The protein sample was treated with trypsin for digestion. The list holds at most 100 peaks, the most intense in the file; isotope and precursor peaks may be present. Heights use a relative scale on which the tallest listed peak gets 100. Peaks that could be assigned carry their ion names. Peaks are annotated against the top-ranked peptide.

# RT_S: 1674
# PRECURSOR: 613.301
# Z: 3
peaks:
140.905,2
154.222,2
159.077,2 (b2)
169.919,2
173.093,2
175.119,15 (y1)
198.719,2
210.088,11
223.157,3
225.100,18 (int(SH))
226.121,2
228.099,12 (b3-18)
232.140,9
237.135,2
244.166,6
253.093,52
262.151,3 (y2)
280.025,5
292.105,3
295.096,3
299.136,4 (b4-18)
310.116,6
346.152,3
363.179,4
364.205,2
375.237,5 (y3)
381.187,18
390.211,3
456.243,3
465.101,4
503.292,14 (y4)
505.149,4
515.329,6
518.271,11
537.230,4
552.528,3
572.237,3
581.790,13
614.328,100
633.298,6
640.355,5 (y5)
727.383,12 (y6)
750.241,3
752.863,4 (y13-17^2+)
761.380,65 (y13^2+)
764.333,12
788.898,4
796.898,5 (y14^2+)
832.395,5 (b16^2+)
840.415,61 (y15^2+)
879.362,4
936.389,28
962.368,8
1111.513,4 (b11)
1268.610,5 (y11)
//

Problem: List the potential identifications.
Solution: GTSAPRPQSNDSHQLSR [very high]